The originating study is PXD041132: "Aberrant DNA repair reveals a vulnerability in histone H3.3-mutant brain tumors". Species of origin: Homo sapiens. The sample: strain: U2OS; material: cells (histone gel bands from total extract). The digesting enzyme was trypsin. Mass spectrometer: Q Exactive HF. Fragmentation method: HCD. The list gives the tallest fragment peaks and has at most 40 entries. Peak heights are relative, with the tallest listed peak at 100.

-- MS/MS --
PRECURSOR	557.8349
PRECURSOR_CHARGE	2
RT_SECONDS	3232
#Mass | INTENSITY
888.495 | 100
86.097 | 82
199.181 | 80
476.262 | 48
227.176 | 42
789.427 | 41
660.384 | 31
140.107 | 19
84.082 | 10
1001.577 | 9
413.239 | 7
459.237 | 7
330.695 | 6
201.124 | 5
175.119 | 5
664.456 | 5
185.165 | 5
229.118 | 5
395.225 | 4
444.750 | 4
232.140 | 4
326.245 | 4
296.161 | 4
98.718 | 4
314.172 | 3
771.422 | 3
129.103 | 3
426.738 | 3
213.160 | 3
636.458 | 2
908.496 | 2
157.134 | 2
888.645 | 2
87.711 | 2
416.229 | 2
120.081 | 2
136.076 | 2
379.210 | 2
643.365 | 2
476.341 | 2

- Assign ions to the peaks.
  888.495: y7, 86.097: imm. L/I, 199.181: a2, 476.262: y4, 227.176: b2, 789.427: y6, 660.384: y5, 1001.577: y8, 413.239: int(VEK[+56.0262]), 459.237: y4-NH3, 330.695: y5 2+, 201.124: int(VE-CO), 175.119: y1, 185.165: int(IV-CO), 229.118: int(VE), 444.750: y7 2+, 232.140: y2, 326.245: b3, 296.161: int(EK[+56.0262]-H2O), 314.172: int(EK[+56.0262]), 771.422: y6-H2O, 213.160: int(IV), 120.081: imm. F, 379.210: y3

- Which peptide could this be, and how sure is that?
  IIVEK[+56.0262]PFGR (very likely, 90%)

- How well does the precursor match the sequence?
  From the calculated m/z, 557.8346, an error of +0.6 ppm follows.

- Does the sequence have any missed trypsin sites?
  None were missed.